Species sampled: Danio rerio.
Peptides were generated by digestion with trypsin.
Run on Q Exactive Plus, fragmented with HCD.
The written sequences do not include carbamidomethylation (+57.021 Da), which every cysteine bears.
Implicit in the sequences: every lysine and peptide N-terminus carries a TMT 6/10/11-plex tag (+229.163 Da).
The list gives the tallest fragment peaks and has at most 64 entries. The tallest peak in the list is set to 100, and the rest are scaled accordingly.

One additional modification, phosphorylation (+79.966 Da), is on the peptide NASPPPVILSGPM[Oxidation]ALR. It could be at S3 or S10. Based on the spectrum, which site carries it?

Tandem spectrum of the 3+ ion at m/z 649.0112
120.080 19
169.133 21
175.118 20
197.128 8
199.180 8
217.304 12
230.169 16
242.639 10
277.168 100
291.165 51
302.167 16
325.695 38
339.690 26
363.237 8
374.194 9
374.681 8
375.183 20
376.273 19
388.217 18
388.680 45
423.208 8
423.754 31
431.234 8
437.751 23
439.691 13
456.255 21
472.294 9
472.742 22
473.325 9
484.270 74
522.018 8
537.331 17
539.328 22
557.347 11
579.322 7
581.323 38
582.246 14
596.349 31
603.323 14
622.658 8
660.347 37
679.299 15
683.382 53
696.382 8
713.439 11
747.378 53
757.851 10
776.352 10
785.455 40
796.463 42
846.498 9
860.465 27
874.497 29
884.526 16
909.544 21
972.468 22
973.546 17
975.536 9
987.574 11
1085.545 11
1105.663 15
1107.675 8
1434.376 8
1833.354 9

S3 fits y7 at 747.378, y8 at 860.465 and b7 at 972.468; the alternative, S10, fails to. NAS[Phospho]PPPVILSGPM[Oxidation]ALR, modified at S3.

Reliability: 0.99
Fragment assignments:
175.118 y1
603.323 y5
302.167 y5^2
660.347 y6
747.378 y7
374.194 y7^2
860.465 y8
973.546 y9
582.246 b3
679.299 b4
776.352 b5
972.468 b7
1085.545 b8
539.328 y5-CH4SO
596.349 y6-CH4SO
683.382 y7-CH4SO
796.463 y8-CH4SO
909.544 y9-CH4SO
1105.663 y11-CH4SO
484.270 b3-H3PO4
581.323 b4-H3PO4
874.497 b7-H3PO4
987.574 b8-H3PO4
230.169 intact tag